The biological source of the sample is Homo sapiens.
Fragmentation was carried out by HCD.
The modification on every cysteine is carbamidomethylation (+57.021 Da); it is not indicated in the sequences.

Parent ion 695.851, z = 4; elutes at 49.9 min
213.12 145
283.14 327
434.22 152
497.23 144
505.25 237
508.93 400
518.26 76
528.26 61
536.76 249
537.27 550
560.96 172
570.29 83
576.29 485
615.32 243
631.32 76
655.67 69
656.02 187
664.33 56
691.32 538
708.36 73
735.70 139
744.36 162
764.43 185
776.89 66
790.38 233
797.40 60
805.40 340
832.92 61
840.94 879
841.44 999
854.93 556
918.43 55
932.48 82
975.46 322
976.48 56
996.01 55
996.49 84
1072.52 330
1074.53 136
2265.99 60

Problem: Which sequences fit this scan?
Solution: TRQPQFISRDWHGVPGQVDAAMAGR (confident, 99%)

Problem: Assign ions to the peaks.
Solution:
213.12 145 unknown
283.14 327 PGQ internal
434.22 152 y_4
497.23 144 PGQVD internal
505.25 237 y_5
508.93 400 unknown
518.26 76 b_12^3+
528.26 61 unknown
536.76 249 y_11^2+
537.27 550 b_13^3+
560.96 172 unknown
570.29 83 b_14^3+
576.29 485 y_6
615.32 243 b_10^2+
631.32 76 unknown
655.67 69 unknown
656.02 187 unknown
664.33 56 b_17^3+
691.32 538 y_7
708.36 73 b_11^2+
735.70 139 b_19^3+
744.36 162 unknown
764.43 185 unknown
776.89 66 b_12^2+
790.38 233 y_8
797.40 60 unknown
805.40 340 b_13^2+
832.92 61 unknown
840.94 879 unknown
841.44 999 unknown
854.93 556 b_14^2+
918.43 55 y_9
932.48 82 unknown
975.46 322 y_10
976.48 56 unknown
996.01 55 b_17^2+
996.49 84 unknown
1072.52 330 y_11
1074.53 136 unknown
2265.99 60 unknown

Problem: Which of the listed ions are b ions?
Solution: b10, b11, b12, b13, b14, b17 and b19.

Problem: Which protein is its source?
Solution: Vitronectin (VTN, P04004), residues 329 to 353.